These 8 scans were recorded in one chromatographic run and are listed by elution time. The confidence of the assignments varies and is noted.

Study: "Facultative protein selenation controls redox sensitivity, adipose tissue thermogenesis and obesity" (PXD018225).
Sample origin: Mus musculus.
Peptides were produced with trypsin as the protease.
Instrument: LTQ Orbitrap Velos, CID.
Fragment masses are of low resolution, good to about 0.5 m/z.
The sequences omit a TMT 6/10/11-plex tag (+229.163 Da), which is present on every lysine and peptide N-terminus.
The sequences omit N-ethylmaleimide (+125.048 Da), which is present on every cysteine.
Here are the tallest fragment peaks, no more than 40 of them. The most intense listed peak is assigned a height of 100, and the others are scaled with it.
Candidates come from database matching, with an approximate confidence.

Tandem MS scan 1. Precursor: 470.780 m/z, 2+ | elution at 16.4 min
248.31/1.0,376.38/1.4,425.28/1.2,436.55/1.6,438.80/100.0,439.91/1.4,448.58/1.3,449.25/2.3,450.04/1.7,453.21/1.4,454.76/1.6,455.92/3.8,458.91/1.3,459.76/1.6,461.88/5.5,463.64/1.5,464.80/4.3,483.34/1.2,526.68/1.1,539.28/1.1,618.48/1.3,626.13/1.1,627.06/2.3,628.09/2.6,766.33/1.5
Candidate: no confident match

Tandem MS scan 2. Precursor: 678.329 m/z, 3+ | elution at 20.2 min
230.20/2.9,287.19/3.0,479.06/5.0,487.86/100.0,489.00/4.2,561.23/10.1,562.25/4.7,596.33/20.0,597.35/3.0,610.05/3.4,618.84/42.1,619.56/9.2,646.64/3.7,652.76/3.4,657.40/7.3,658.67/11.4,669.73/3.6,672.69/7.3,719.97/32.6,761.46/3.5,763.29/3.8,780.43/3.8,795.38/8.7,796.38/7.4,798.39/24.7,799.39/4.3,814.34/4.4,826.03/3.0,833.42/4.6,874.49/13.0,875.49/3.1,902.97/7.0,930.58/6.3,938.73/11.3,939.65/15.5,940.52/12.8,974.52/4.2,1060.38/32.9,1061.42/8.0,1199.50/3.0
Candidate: none found

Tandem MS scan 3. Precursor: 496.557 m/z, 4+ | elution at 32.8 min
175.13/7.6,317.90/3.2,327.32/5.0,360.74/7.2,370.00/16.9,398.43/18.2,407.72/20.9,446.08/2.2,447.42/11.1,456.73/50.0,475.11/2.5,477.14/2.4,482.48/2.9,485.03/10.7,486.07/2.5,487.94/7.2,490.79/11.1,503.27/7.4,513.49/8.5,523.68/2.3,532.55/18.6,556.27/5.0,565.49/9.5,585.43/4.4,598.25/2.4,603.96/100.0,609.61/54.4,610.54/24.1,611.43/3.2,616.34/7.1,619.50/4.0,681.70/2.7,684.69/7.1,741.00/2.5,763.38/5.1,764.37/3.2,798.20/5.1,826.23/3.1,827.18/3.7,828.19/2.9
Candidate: no peptide assigned

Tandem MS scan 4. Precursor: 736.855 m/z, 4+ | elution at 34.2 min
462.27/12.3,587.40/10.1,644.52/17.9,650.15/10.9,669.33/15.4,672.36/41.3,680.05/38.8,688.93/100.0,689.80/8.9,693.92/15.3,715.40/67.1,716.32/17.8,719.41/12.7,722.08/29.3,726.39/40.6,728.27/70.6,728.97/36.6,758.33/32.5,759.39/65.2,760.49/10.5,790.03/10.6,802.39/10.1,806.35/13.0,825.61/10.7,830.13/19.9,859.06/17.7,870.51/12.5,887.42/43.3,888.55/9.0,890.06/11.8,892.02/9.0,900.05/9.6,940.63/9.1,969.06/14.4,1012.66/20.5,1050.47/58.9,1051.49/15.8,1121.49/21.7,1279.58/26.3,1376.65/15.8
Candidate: no reliable match

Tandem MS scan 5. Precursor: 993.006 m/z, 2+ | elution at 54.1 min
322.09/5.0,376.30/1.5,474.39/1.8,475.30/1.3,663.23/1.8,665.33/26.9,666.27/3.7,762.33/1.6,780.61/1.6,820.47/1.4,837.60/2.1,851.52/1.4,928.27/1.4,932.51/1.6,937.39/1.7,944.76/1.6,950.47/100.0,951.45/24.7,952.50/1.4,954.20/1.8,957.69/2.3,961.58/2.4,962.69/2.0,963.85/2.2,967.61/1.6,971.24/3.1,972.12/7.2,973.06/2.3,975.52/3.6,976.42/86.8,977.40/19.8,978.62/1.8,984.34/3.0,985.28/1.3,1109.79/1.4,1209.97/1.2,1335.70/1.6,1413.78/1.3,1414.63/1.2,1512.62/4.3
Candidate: GHFGPGTPGPMGDGDK
How sure: 0.35
Peak identities: 376.30 [y1]

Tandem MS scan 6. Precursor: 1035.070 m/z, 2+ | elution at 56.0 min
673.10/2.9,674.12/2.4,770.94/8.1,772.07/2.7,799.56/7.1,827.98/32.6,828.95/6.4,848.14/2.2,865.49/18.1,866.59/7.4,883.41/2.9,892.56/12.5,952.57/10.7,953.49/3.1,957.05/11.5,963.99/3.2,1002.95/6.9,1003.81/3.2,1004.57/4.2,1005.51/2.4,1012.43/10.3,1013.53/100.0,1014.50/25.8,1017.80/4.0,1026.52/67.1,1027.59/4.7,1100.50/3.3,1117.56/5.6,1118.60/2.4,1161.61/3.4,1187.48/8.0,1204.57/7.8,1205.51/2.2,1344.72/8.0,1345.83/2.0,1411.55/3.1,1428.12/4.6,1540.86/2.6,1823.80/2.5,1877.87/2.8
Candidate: unassigned

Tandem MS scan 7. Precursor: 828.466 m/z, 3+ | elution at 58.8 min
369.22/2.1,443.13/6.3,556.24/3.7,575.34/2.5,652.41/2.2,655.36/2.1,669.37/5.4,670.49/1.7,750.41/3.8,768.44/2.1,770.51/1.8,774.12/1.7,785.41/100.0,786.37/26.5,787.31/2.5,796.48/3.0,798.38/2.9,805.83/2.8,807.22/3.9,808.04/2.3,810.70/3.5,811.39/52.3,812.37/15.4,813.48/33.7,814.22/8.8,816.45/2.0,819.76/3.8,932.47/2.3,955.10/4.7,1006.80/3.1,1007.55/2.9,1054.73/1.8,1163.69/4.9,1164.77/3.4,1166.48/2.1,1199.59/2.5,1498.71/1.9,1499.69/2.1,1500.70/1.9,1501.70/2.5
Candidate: no reliable match

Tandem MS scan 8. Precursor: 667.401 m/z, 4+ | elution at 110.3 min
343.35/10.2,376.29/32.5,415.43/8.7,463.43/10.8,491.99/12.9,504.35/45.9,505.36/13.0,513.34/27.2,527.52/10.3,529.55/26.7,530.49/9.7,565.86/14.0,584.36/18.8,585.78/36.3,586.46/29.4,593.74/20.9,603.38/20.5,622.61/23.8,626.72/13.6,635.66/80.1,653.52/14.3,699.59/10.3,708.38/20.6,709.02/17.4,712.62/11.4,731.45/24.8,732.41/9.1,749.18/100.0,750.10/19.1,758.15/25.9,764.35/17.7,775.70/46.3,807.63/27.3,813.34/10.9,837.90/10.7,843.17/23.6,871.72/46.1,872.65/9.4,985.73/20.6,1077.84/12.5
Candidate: no confident match